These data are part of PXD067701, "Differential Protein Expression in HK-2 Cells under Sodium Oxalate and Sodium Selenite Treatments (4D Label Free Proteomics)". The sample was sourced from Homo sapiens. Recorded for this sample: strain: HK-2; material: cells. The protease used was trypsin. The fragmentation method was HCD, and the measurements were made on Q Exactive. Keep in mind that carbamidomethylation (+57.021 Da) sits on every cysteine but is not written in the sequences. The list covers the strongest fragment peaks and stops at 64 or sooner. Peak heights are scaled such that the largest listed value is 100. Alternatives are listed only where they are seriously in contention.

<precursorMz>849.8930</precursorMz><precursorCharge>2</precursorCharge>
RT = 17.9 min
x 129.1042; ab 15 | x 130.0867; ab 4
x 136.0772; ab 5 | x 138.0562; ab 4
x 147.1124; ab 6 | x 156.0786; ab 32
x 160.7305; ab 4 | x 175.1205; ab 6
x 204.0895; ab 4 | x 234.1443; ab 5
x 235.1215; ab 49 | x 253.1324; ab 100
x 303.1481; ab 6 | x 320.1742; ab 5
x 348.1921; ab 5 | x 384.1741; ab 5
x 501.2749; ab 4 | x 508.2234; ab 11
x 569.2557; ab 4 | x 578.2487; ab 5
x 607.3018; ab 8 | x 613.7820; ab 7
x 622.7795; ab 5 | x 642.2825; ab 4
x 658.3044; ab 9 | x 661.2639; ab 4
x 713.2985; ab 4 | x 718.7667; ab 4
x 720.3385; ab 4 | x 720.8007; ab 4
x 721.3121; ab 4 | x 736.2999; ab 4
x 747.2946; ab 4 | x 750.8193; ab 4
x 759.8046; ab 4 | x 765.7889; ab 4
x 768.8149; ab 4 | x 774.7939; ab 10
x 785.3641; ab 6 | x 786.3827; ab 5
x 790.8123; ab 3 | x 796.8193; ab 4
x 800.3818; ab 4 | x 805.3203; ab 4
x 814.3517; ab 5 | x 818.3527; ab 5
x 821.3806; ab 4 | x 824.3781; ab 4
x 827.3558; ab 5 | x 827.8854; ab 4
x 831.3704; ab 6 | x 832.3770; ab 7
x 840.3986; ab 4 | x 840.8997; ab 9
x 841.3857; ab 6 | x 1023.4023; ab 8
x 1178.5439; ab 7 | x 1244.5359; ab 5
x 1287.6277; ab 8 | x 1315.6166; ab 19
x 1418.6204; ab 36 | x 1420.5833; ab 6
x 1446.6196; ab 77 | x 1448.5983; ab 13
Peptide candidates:
#1 YRPGYSSSSTSAAMPH | possible
Matched peaks:
m/z 156.0786: y1
m/z 253.1324: y2
m/z 384.1741: y3
m/z 320.1742: b2
m/z 1244.5359: b12
m/z 622.7795: b12++
m/z 1315.6166: b13
m/z 658.3044: b13++
m/z 1446.6196: b14
m/z 235.1215: y2-H2O
m/z 303.1481: b2-NH3
m/z 578.2487: b11-H2O++
m/z 613.7820: b12-H2O++
m/z 841.3857: prec-NH3++
m/z 136.0772: Imm-Y